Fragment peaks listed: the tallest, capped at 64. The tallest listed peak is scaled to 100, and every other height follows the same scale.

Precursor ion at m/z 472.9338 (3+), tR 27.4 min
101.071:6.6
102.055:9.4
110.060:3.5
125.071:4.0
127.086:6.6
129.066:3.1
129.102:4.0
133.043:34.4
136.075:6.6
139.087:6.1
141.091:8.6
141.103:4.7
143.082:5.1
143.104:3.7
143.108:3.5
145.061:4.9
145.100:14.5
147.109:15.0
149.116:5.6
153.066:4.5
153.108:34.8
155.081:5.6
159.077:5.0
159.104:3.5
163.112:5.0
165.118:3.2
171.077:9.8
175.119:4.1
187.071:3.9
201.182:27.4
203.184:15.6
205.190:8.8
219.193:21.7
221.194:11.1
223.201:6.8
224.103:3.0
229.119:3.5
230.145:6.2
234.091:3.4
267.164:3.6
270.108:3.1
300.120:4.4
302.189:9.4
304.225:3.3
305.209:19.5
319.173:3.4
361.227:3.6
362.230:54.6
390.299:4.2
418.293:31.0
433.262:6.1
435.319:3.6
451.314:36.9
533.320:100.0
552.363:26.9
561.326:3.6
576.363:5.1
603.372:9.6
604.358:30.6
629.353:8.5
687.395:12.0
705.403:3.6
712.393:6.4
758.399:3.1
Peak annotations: imm. C(cam) at 133.043; cleaved tag at 305.209; a1 at 390.299; b1 at 418.293; y1 at 451.314; b2 at 533.320; y2 at 552.363; a3 at 576.363; b3 at 604.358; b4-H2O at 687.395; b4 at 705.403; y3 at 712.393
Best match: [+304.2054]-LDATC[+57.0215]TK[+304.2054]
Probability correct: 0.99
Chemical formula: C46[13C]14H105N15[15N]2O19S
Calculated monoisotopic mass: 1415.7904 Da
Precursor error: -7.6 ppm
Intensity explained: 42%
Cleavages seen: 6 of 6
Residues the ladder does not order: none

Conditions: The sample was prepared from Capra hircus. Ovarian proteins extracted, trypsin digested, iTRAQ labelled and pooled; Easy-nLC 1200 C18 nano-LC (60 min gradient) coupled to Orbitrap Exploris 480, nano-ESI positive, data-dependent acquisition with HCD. Conditions of this sample: strain: Anhui white goat; material: ovary; itraq mix: prepubertal and pubertal ovaries. Proteins were subjected to digestion with trypsin.